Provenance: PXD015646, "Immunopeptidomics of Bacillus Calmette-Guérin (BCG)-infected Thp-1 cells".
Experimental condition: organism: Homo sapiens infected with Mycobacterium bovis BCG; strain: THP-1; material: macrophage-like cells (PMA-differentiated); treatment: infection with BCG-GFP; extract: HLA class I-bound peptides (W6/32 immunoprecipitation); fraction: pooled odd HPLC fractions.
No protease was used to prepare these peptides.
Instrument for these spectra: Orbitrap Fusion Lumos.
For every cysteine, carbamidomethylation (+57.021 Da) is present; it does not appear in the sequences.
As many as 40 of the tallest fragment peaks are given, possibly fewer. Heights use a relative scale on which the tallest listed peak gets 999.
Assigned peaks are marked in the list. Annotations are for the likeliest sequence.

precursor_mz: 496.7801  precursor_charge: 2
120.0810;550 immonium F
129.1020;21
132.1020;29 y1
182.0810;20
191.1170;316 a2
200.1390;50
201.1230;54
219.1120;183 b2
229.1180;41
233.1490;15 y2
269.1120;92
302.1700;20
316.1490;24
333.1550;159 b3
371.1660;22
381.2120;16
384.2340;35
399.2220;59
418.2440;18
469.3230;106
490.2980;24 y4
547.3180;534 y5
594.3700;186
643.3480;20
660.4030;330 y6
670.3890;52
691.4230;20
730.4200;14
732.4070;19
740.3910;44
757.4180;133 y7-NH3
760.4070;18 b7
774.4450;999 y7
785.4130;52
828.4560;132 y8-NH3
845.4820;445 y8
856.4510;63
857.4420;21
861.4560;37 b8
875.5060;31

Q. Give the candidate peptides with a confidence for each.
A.
#1 FANLGRTTL: 99%

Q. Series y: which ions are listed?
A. y1, y2, y4, y5, y6, y7 and y8.